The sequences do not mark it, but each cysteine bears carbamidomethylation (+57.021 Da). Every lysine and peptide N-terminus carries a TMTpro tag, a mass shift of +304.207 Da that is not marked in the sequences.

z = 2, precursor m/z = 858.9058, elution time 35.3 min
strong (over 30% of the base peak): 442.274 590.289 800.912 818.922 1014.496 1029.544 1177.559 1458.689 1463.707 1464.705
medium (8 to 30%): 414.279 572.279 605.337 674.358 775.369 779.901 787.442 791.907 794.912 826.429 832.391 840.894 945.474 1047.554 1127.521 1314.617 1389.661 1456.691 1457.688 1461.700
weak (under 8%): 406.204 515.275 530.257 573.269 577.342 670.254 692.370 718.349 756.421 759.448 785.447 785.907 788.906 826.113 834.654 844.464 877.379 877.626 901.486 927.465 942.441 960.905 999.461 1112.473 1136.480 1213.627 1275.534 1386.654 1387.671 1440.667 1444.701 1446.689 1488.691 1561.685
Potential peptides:
1) HYS[Phospho]LGGQPSSSGR, 99%
Chemical formula: C63[13C]7H111N20[15N]2O26P
Mass error: +1.0 ppm
Explained intensity: 47%
Cleavages seen: 8 of 12
From protein: Uncharacterized protein (PF3D7_0702500, Q8IC42)
Residues whose order the peaks leave open: P8-S9, S10-R13
Peak labels: y4 at 406.204 | y6 +PS at 590.289 | y7 +Q at 718.349 | y8 +G at 775.369 | y9 +G at 832.391 | y10 +L at 945.474 | y11 +S[Phospho] at 1112.473 | y12 +Y at 1275.534 | b1 +H at 442.274 | b2 +Y at 605.337 | b5 +S[Phospho]LG at 942.441 | b6 +G at 999.461 | b7 +Q at 1127.521 | y6-H2O at 572.279 | y10-H2O at 927.465 | y11-H3PO4 at 1014.496 | y12-H3PO4 at 1177.559 | b3-H3PO4 at 674.358 | b4-H3PO4 at 787.442 | b5-H3PO4 at 844.464 | b6-H3PO4 at 901.486 | b7-H3PO4 at 1029.544 | b7-H3PO4++ at 515.275 | b9-H3PO4 at 1213.627 | b12-H3PO4 at 1444.701 | a1 at 414.279 | a2 at 577.342

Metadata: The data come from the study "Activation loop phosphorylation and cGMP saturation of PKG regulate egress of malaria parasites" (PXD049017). Organism of origin: Plasmodium falciparum 3D7. Conditions of this sample: strain: 3D7; material: schizonts; treatment: compound 2 for 2 h then washout for 15 min; extract: phosphopeptides (SMOAC TiO2 and Fe-NTA), high pH reversed-phase fraction; tmt mix: PKG-GFP control, pkg T695A and pkg T695E lines (rapamycin treated), 3 biological x 2 technical replicates; fraction: 4. Digestion of the proteins employed trypsin. Peptides were fragmented with CID and the spectra were recorded on Orbitrap Eclipse.